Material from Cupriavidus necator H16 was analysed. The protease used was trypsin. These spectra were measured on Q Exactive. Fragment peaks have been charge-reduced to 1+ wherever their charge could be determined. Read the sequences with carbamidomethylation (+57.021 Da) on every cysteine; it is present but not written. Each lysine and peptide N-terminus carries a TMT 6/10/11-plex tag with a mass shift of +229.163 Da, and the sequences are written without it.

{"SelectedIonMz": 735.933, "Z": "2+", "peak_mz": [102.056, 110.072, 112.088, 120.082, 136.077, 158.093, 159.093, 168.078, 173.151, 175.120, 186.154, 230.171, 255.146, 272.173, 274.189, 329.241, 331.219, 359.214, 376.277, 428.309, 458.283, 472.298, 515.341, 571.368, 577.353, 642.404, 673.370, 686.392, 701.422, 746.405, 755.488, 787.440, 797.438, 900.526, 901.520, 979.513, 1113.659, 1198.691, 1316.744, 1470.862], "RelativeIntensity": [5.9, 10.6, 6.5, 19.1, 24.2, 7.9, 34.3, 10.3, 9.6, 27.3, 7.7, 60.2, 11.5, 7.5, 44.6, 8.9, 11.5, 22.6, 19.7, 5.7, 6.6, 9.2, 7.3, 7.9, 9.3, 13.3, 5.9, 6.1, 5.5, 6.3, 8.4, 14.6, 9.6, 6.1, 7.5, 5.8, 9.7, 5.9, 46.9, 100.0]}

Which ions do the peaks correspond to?
102.056 is immonium E, 112.088 is immonium R-NH3, 158.093 is y1-NH3, 159.093 is immonium W, 175.120 is y1, 230.171 is whole tag, 255.146 is y2-NH3, 272.173 is y2, 331.219 is a1, 359.214 is b1, 458.283 is b2, 686.392 is b4, 787.440 is b5, 900.526 is b6, 1470.862 is precursor

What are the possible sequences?
EVVETIWLPR
Reliability: very strong, 99%

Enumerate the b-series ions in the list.
b1, b2, b4, b5 and b6.